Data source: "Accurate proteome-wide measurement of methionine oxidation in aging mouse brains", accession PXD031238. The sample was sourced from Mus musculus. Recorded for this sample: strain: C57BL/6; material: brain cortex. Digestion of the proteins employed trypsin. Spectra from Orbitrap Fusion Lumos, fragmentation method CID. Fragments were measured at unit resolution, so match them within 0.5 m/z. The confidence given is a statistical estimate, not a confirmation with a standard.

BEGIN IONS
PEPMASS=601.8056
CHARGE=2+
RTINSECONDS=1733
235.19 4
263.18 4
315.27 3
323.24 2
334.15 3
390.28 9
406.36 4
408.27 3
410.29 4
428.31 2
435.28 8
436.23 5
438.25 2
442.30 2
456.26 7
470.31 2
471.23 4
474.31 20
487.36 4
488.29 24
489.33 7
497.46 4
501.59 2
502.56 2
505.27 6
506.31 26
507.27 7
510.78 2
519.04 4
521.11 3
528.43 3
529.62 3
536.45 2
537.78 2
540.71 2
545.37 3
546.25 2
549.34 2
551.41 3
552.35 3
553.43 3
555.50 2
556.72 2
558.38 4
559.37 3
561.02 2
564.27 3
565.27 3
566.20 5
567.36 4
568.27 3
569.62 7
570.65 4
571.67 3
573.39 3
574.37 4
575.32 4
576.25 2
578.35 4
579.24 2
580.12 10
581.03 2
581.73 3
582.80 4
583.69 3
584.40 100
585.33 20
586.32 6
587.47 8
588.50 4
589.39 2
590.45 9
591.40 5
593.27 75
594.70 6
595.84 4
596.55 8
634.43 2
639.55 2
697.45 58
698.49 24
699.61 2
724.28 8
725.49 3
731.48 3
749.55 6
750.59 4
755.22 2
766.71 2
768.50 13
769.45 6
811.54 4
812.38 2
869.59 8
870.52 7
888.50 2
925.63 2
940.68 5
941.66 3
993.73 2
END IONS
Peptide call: DFATAPPTSPAK [0.90]
Modifications: none
Formula: C54H83N13O18
Matched intensity: 39%
Measured neutral mass: 1201.597 Da
Labelled peaks: 235.19 a2, 263.18 b2, 315.27 y3, 334.15 b3, 435.28 b4, 488.29 b5-H2O, 489.33 b5-H2O isotope, 506.31 b5, 507.27 b5 isotope, 593.27 parent-H2O 2+, 697.45 y7, 698.49 y7 isotope, 768.50 y8, 769.45 y8 isotope, 869.59 y9, 888.50 b9, 940.68 y10, 941.66 y10 isotope